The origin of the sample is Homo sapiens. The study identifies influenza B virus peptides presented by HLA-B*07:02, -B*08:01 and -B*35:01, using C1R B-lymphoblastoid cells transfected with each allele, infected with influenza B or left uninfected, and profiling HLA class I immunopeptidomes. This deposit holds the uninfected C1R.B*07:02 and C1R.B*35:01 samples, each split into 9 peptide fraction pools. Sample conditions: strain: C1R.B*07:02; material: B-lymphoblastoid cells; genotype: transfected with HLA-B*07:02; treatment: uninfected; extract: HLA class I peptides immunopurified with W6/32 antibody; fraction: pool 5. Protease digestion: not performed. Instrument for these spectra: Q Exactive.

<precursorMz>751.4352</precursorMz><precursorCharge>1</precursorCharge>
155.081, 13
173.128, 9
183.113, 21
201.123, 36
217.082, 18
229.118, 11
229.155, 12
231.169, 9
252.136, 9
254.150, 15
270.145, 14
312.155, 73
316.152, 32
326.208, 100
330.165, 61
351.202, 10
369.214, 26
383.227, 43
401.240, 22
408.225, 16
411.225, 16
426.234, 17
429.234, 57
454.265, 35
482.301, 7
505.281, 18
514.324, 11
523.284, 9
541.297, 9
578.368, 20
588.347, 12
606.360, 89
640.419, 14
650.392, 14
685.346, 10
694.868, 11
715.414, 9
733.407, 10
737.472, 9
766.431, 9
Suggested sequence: TPAVGPPL
Estimated probability: 99%
Precursor error: +0.4 ppm | Bond coverage: 5 of 7 | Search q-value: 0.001 | Organism: Homo sapiens | Measured neutral mass: 750.428 Da | Residues the ladder does not order: P2-A3, P7-L8
Peak identities: {"229.155": "y2", "252.136": "int(GPP)", "254.150": "int(VGP)", "270.145": "b3", "326.208": "y3", "351.202": "b4-18", "369.214": "b4", "383.227": "y4", "408.225": "b5-18", "426.234": "b5", "482.301": "y5", "505.281": "b6-18", "523.284": "b6", "650.392": "y7"}